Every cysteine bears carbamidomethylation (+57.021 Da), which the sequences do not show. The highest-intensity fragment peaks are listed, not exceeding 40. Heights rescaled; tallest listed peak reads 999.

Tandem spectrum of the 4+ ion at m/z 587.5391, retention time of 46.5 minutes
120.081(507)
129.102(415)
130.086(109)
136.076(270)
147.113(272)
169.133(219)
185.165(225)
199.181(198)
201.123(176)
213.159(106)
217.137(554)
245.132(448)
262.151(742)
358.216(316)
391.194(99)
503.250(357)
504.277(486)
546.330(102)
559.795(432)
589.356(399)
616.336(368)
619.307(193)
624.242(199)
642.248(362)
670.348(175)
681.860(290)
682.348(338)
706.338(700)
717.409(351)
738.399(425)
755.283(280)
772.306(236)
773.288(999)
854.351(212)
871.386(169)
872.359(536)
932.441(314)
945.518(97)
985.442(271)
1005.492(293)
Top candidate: Q[Deamidated]HSSSNMVIMLIGNKSDLESR
Estimated confidence: low, 60%
Close rivals: QHSSSN[Deamidated]MVIMLIGNKSDLESR (low, 40%)
The fragments leave the site open.
Precursor neutral mass: 2346.127 Da
Annotated peaks for the leading candidate: 262.15 y2 +SR; 391.19 y3 +E; 504.28 y4 +L; 619.31 y5 +D; 706.34 y6 +S; 1005.49 y9 +GNK; 503.25 y9 2+; 559.80 y10 2+ +I; 616.34 y11 2+ +L; 681.86 y12 2+ +M; 738.40 y13 2+ +I; 642.25 b6; 773.29 b7 +M; 872.36 b8 +V; 985.44 b9 +I; 624.24 b6-H2O; 755.28 b7-H2O; 854.35 b8-H2O; 185.17 VI-CO internal; 213.16 VI internal; 217.14 IM-CO internal; 245.13 IM internal; 358.22 IML internal

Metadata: The sample analysed here came from Homo sapiens. The sample was digested using trypsin. Method used for fragmentation: HCD.